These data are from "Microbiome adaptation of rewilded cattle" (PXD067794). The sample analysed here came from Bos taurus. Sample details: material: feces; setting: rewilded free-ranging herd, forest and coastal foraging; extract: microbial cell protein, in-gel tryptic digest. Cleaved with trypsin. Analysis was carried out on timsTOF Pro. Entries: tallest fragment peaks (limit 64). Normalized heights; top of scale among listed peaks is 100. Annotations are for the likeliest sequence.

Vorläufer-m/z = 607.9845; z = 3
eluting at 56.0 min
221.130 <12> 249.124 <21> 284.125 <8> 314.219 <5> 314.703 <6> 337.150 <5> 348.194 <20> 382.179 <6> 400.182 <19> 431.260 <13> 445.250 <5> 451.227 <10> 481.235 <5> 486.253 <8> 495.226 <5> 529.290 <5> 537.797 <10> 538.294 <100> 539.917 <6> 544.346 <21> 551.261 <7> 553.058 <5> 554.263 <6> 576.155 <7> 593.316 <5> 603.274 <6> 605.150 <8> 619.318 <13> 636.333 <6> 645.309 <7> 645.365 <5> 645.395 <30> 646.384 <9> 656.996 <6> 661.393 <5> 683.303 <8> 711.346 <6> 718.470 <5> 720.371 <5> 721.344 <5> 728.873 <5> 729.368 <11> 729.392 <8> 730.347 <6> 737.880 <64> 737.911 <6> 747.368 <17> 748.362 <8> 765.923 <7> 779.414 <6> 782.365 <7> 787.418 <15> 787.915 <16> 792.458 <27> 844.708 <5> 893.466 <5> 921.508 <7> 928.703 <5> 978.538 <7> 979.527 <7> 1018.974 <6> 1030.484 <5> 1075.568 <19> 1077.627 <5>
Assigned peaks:
y10^2	538.294
y14^2	737.880
y6	645.395
y7	792.458
y5	544.346
b2	249.124
b3	348.194
y10	1075.568
internal PSSQ	400.182
b7	747.368
y15^2 isotope	787.915
y15^2	787.418
y4	431.260
b6	619.318
a2	221.130
b7-H2O	729.368
internal PGQ[+0.9840]	284.125
y8	921.508
y9	978.538
internal PSSQPG	554.263
b7-NH3	730.347
y11-H2O^2	593.316
y14-H2O^2	728.873
y10-H2O^2	529.290
b10	1030.484
b4	445.250
Peptide call: TFVPSSQPGQ[+0.9840]FTLGNIK
Certainty: firm
Modifications: deamidation on Q10; Chemical formula: C83H128N20O26; Calculated mass: 1820.9309 Da; Precursor mass error: +0.4 ppm; Intensity explained: 66%; Bonds covered: 11 of 16; From protein: Lipocalin 2 (LCN2, E1B6Z6); Protein positions: 119-135; Protein's organism: Bos taurus; Precursor neutral mass: 1820.932 Da